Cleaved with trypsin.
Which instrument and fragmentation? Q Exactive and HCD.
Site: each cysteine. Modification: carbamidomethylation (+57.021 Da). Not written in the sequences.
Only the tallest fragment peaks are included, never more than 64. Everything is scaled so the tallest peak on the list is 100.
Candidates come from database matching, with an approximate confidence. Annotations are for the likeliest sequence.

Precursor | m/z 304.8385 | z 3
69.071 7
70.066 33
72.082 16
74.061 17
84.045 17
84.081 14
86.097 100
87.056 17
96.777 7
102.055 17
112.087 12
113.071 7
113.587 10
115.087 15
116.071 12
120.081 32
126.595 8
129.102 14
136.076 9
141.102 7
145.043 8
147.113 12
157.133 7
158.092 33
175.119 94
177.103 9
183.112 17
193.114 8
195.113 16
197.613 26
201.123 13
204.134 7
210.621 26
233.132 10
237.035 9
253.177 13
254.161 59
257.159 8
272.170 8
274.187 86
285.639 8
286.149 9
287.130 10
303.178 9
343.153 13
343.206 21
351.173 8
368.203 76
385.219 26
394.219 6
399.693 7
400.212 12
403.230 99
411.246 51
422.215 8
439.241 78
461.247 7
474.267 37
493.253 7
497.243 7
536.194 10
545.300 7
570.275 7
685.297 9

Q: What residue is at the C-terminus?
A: R = arginine.

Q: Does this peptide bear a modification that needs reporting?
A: None to report.

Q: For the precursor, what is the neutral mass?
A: Evaluating 3 × (m/z − 1.00728) gives 911.494 Da.

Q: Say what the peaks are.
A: [(175.119, "y_1"), (274.187, "y_2"), (403.230, "y_3"), (474.267, "y_4"), (545.300, "y_5"), (254.161, "b_2"), (368.203, "b_3"), (439.241, "b_4"), (158.092, "y_1-NH3"), (257.159, "y_2-NH3"), (385.219, "y_3-H2O"), (193.114, "y_3-H2O^2"), (422.215, "b_4-NH3"), (493.253, "b_5-NH3"), (411.246, "a_4"), (70.066, "Imm-P"), (72.082, "Imm-V"), (84.045, "Imm-E-H2O"), (87.056, "Imm-N"), (102.055, "Imm-E"), (112.087, "Imm-R-NH3")]

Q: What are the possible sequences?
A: RPNAAEVR
Probability correct: 0.99

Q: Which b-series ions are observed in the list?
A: b2, b3 and b4.